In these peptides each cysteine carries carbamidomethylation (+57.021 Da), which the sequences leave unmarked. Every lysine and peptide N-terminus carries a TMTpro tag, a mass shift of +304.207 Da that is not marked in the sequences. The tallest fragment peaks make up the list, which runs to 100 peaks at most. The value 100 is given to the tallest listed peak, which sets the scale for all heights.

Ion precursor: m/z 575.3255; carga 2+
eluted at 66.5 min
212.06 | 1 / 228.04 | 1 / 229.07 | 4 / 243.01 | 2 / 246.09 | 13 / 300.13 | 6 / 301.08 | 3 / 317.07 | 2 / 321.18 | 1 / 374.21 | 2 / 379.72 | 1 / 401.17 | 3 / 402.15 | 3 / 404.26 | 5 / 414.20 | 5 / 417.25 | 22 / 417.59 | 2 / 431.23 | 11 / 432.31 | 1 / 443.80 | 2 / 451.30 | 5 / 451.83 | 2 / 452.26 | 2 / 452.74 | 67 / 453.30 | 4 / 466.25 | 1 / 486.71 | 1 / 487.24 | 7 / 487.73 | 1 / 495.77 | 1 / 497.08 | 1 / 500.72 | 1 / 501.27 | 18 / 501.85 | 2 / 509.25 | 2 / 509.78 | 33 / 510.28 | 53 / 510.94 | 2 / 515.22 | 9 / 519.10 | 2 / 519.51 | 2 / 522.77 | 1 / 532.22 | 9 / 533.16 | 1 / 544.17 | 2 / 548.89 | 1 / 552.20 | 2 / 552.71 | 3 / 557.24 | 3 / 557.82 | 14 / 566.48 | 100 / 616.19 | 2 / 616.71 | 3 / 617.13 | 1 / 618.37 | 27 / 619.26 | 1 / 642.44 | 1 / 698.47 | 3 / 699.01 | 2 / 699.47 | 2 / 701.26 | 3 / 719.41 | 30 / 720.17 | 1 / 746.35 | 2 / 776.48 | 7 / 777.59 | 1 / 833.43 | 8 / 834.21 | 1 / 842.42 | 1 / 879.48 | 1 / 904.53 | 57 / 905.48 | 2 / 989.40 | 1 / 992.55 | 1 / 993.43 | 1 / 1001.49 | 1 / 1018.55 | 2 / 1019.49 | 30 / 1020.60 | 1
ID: VDVTGGANL, probability 0.99
PTMs: only the fixed ones | Mass error: +0.2 ppm | Intensity explained: 50% | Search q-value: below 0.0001 | Neutral mass: 1148.636 Da | Order not shown by the fragments: D2-V3
Peaks accounted for: 229.07 is y2-NH3, 246.09 is y2, 300.13 is y3-NH3, 317.07 is y3, 374.21 is y4, 404.26 is b1, 414.20 is y5-NH3, 431.23 is y5, 432.31 is y5 13C, 501.27 is b2-H2O, 515.22 is y6-NH3, 532.22 is y6, 533.16 is y6 13C, 566.48 is precursor-H2O 2+, 618.37 is b3, 619.26 is b3 13C, 719.41 is b4, 776.48 is b5, 777.59 is b5 13C, 833.43 is b6, 904.53 is b7, 905.48 is b7 13C, 1018.55 is b8

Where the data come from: The sample material stems from Streptomyces formicae. The sample was digested using trypsin. Which instrument and fragmentation? Orbitrap Eclipse and CID. Fragment m/z values are accurate only to about 0.5.